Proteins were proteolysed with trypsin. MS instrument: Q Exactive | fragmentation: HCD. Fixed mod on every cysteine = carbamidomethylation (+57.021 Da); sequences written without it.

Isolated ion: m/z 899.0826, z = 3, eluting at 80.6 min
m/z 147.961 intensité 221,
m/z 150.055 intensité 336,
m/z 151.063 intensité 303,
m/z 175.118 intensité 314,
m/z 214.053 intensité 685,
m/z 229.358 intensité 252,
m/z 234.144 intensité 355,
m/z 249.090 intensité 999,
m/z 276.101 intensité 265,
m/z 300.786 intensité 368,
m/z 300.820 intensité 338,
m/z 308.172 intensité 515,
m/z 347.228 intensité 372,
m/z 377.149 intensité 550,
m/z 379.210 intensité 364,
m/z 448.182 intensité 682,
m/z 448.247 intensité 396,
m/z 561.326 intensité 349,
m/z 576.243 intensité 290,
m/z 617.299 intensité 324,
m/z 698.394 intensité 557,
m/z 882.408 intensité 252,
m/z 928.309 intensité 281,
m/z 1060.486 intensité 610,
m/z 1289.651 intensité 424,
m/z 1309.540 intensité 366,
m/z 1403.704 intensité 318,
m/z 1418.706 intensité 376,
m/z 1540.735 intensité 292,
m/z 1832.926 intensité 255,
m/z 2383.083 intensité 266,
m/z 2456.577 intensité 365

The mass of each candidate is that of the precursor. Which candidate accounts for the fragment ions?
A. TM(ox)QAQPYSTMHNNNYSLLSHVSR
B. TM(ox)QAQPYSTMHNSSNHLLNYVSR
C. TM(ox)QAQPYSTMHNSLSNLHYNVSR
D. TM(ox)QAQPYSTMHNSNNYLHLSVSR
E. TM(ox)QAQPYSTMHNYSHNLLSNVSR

D

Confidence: 99%
Peak identities:
| m/z | ion |
|---|---|
| 249.090 | b2 |
| 448.182 | b4 |
| 1060.486 | y18(2+) |
| 698.394 | y6 |
| 377.149 | b3 |
| 1289.651 | y11 |
| 448.247 | y4 |
| 561.326 | y5 |
| 1403.704 | y12 |
| 175.118 | y1 |
| 1540.735 | y13 |
| 576.243 | b5 |
| 276.101 | int(M(ox)Q) |